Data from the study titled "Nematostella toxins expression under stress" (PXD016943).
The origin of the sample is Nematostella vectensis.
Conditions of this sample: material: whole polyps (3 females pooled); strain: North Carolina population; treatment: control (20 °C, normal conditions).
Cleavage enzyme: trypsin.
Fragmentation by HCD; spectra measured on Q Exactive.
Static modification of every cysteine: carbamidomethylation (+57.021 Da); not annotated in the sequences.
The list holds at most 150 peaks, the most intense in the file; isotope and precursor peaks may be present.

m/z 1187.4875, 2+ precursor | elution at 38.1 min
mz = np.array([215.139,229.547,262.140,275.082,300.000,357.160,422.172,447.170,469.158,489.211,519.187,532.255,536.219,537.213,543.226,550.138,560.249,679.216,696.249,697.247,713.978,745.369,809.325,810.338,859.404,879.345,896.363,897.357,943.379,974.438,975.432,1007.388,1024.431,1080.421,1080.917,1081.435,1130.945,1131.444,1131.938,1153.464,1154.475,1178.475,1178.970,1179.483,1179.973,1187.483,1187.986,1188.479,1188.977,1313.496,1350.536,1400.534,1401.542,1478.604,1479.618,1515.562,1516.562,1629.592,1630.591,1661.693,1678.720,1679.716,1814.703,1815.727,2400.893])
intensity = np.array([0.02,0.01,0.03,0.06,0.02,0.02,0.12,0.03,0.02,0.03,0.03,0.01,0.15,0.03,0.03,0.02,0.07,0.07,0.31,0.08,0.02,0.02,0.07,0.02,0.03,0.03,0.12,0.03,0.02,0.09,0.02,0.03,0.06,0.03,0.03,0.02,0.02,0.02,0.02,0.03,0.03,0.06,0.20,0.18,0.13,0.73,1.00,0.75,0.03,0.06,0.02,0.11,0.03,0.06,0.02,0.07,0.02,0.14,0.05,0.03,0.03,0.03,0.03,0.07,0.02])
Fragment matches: 1187.986 precursor 2+ isotope, 1188.479 precursor 2+ 2nd isotope, 1187.483 precursor 2+, 696.249 y5, 1178.970 precursor-NH3 2+, 536.219 y4, 1629.592 y13, 896.363 y7, 422.172 y3, 1400.534 y11, 974.438 b9, 697.247 y5 isotope, 679.216 y5-NH3, 1515.562 y12, 809.325 y6, 560.249 b5, 1024.431 y8, 275.082 internal CN, 1313.496 y10, 1178.475 precursor-H2O 2+, 1478.604 b13, 1630.591 y13 isotope, 1814.703 y15, 519.187 y4-NH3, 1679.716 b15 isotope, 1188.977 precursor 2+ 3rd isotope, 1080.917 y18 2+ isotope, 1678.720 b15, 447.170 internal TCNA, 1080.421 y18 2+, 1153.464 y9, 1661.693 b15-NH3, 879.345 y14 2+, 1401.542 y11 isotope, 262.140 y2, 1154.475 y9 isotope, 489.211 b4, 543.226 b5-NH3, 1007.388 y8-NH3, 859.404 b8, 215.139 b2, 1479.618 b13 isotope, 1130.945 y19 2+, 1131.444 y19 2+ isotope, 1516.562 y12 isotope, 943.379 y16 2+, 745.369 b7, 550.138 internal CNCD, 1131.938 y19 2+ 2nd isotope, 1350.536 b12, 357.160 b3-H2O, 532.255 a5
Peptide matches: {"ITCNAGKNDSCEQSICNCDK": "99%"}
Chemical formula: C89H148N30O38S4 | Intensity explained: 90% | Bonds covered: 17 of 19 | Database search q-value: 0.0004 | Taxon: Nematostella vectensis